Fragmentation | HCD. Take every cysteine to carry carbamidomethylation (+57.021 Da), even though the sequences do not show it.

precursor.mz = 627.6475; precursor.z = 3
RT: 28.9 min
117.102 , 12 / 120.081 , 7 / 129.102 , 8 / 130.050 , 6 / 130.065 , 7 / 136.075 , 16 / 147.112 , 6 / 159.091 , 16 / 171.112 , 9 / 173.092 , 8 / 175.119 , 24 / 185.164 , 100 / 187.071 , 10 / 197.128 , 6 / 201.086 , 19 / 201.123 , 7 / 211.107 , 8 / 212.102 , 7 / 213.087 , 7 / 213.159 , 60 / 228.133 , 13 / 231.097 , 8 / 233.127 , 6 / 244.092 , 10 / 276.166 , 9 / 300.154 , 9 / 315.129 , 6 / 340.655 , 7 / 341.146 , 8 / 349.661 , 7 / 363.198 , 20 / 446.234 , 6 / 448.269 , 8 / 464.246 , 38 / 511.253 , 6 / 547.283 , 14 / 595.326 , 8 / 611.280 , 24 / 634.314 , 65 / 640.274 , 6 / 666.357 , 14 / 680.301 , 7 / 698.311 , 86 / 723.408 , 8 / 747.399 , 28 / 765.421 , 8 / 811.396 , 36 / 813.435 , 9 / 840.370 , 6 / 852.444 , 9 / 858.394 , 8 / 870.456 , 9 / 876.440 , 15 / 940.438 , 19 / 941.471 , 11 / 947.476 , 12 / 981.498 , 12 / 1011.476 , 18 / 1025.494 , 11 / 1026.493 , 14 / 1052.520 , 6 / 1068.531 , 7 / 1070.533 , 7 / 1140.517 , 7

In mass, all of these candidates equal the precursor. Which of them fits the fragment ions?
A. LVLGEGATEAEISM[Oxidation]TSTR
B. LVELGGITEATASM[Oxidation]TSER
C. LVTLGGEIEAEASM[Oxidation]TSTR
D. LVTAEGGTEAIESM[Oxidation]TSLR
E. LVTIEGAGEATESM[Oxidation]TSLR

The answer is LVLGEGATEAEISM[Oxidation]TSTR, option A. How many b and y ions match? 14 for A, 2 for B, 8 for C, 2 for D and 6 for E.

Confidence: 0.99
Fragment assignments: int(LG) (171.112) | int(AT) (173.092) | y1 (175.119) | a2 (185.164) | int(GE) (187.071) | int(EA) (201.086) | int(IS) (201.123) | int(TE-H2O) (213.087) | b2 (213.159) | int(TE) (231.097) | int(GEG) (244.092) | y2 (276.166) | int(LGE) (300.154) | int(GEGA) (315.129) | y6-H2O^2+ (340.655) | y6-NH3^2+ (341.146) | y6^2+ (349.661) | y3 (363.198) | y4-H2O (446.234) | y4 (464.246) | y5-CH4SO (547.283) | y5 (611.280) | y6-CH4SO (634.314) | y6-H2O (680.301) | y6 (698.311) | b8-H2O (723.408) | y7-CH4SO (747.399) | y7 (811.396) | b9-H2O (852.444) | b9 (870.456) | y8-CH4SO (876.440) | y8 (940.438) | y9-CH4SO (947.476) | y9 (1011.476) | b11-H2O (1052.520) | b11 (1070.533) | y10 (1140.517)
Probably mixed in: WSSEVAGSLYR (2+, m/z 627.81): y6 (666.357) | y7 (765.421) | y9 (981.498) | y10 (1068.531)